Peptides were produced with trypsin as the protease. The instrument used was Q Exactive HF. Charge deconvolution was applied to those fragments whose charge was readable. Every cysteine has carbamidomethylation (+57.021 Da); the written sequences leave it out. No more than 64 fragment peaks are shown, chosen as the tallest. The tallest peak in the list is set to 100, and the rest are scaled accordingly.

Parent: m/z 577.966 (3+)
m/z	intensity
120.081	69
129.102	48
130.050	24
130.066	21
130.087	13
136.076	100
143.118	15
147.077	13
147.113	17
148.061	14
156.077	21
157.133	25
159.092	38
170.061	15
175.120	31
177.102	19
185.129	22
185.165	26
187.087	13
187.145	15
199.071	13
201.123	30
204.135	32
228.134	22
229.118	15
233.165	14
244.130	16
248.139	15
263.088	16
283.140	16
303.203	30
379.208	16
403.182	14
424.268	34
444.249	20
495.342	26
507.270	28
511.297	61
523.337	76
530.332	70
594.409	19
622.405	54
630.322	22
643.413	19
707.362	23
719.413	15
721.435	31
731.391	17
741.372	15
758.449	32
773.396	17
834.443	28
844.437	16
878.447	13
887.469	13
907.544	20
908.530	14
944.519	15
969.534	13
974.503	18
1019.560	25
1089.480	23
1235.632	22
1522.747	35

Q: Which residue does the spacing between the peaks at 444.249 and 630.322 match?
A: The observed gap, 186.073, agrees with the residue mass of tryptophan (W), 186.079.

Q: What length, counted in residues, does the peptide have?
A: The peptide is 16 residues long.

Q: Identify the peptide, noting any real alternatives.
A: KDSLWQSEDLGAVVGK [very strong, 99%]

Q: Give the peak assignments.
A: 129.102 y1-H2O; 130.087 y1-NH3; 147.113 y1; 159.092 immonium W; 204.135 y2; 228.134 internal-GAV; 244.130 b2; 303.203 y3; 444.249 b4; 530.332 y6; 630.322 b5; 643.413 y7; 758.449 y8; 887.469 y9; 974.503 y10; 1089.480 b9

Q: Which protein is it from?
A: Fatty acid synthase subunit beta (SMACR_00840, A0A8S8ZKQ6), residues 1045 to 1060.

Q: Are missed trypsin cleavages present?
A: The count is 1, after K1.

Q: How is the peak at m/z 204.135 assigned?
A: Identity of m/z 204.135: y2 - the last 2 residues (GK), charge 1+.

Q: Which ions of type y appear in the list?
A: y1, y2, y3, y6, y7, y8, y9 and y10.